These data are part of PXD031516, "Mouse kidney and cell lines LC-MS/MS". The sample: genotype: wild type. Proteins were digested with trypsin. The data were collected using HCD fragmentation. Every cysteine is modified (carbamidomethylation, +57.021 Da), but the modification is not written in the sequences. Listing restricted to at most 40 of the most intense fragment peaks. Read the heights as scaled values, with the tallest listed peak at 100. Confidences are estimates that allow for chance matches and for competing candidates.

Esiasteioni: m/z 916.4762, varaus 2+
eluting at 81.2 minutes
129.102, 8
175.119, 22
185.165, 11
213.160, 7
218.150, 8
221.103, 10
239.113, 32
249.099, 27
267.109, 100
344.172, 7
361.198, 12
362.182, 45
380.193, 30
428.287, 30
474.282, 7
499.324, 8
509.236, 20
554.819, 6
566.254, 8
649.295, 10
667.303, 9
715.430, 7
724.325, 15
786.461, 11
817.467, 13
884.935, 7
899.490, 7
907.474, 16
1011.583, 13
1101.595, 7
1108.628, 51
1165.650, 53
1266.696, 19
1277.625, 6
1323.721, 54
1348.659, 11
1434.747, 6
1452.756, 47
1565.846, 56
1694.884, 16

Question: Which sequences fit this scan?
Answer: HEIEGTGPPQAQLLWR
Probability correct: 0.99
Also possible: -

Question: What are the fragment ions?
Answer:
| m/z | ion |
|---|---|
| 175.119 | y1 |
| 361.198 | y2 |
| 474.282 | y3 |
| 715.430 | y5 |
| 786.461 | y6 |
| 1011.583 | y8 |
| 1108.628 | y9 |
| 554.819 | y9++ |
| 1165.650 | y10 |
| 1266.696 | y11 |
| 1323.721 | y12 |
| 1452.756 | y13 |
| 1565.846 | y14 |
| 1694.884 | y15 |
| 267.109 | b2 |
| 380.193 | b3 |
| 509.236 | b4 |
| 566.254 | b5 |
| 667.303 | b6 |
| 724.325 | b7 |
| 344.172 | y2-NH3 |
| 1434.747 | y13-H2O |
| 249.099 | b2-H2O |
| 362.182 | b3-H2O |
| 649.295 | b6-H2O |
| 239.113 | a2 |
| 907.474 | p-H2O++ |

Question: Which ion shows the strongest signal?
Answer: The identity of the m/z 267.109 peak is b2: the first 2 residues (HE), charge 1+.

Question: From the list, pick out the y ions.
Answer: y1, y2, y3, y5, y6, y8, y9, y10, y11, y12, y13, y14 and y15.